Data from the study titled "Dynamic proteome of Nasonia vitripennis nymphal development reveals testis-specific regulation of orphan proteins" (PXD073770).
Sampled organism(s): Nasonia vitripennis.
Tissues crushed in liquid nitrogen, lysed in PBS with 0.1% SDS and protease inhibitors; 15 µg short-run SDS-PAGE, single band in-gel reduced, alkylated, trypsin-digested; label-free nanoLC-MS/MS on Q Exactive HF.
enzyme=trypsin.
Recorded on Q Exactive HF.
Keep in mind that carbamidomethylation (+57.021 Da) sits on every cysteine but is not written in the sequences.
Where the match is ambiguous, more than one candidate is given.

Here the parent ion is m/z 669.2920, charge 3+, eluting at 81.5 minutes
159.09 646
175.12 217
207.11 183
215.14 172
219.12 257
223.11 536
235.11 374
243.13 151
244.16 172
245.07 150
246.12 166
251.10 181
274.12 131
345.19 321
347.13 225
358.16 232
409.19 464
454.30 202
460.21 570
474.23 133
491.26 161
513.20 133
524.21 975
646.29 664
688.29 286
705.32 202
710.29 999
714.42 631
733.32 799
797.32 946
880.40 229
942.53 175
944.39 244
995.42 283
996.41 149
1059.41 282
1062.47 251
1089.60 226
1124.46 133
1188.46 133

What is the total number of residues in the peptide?
Its length is 17 residues.

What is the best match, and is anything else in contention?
{"FSNGLGEIEDFSWDSM[Oxidation]R": "secure"}

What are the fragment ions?
159.09 (immonium W), 175.12 (y1), 207.11 (a2), 215.14 (int. EI-CO), 235.11 (b2), 243.13 (int. EI), 245.07 (int. ED), 246.12 (int. SW-CO), 274.12 (int. SW), 345.19 (y3-CH4SO), 347.13 (y5-NH3(2+)), 358.16 (int. IED), 409.19 (y3), 460.21 (y4-CH4SO), 524.21 (y4), 646.29 (y5-CH4SO), 688.29 (b7-NH3), 705.32 (b7), 710.29 (y5), 733.32 (y6-CH4SO), 797.32 (y6), 880.40 (y7-CH4SO), 944.39 (y7), 995.42 (y8-CH4SO), 1059.41 (y8), 1062.47 (b10), 1124.46 (y9-CH4SO), 1188.46 (y9)

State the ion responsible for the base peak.
The ion y5 gives the peak at m/z 710.29; it corresponds to the last 5 residues (WDSMR), charge 1+.

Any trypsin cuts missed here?
No missed cleavages.

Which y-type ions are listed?
y1, y3, y4, y5, y6, y7, y8 and y9.

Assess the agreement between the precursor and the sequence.
The error is +0.9 ppm relative to the theoretical m/z of 669.2914.